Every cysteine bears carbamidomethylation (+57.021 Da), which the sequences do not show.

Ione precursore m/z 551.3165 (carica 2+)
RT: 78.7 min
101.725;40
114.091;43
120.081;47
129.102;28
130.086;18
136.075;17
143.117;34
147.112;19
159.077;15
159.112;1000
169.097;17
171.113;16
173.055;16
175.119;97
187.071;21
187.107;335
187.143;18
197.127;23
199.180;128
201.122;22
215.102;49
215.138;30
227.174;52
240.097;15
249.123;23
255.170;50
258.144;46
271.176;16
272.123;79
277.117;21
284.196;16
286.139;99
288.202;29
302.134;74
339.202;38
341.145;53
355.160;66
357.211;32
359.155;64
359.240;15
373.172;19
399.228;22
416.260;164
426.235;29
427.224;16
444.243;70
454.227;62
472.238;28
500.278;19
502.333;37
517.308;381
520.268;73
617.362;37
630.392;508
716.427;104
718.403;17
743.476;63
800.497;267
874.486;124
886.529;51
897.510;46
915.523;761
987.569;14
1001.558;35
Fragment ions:
y1: 175.119
y2: 288.202
y3: 359.240
y4: 416.260
y5: 517.308
y6: 630.392
y7: 743.476
y8: 800.497
y9: 915.523
b2: 187.107
b3: 302.134
b4: 359.155
b5: 472.238
y2-NH3: 271.176
y5-NH3: 500.278
y9-H2O: 897.510
b2-H2O: 169.097
b4-H2O: 341.145
b5-H2O: 454.227
a2: 159.112
a5: 444.243
internal GL-CO: 143.117
internal TG: 159.077
internal GL: 171.113
internal DG: 173.055
internal LT-CO: 187.143
internal LT-H2O: 197.127
internal LL-CO: 199.180
internal VD: 215.102
internal LT: 215.138
internal LL: 227.174
internal VDG: 272.123
internal GLL: 284.196
internal DGL: 286.139
Candidates:
#1 SVDGLLTGALR, 0.99
Modifications: none
Chemical formula: C47H84N14O16
Theoretical neutral mass: 1100.6190 Da
Mass error: -0.5 ppm
Intensity explained: 81%
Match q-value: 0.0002
Measured neutral mass: 1100.618 Da

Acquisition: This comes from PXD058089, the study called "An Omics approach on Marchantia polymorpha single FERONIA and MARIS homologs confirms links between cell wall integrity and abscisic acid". Sampled organism(s): Marchantia polymorpha. Protease used: trypsin. The spectra come from Q Exactive Plus, and fragmentation was by HCD.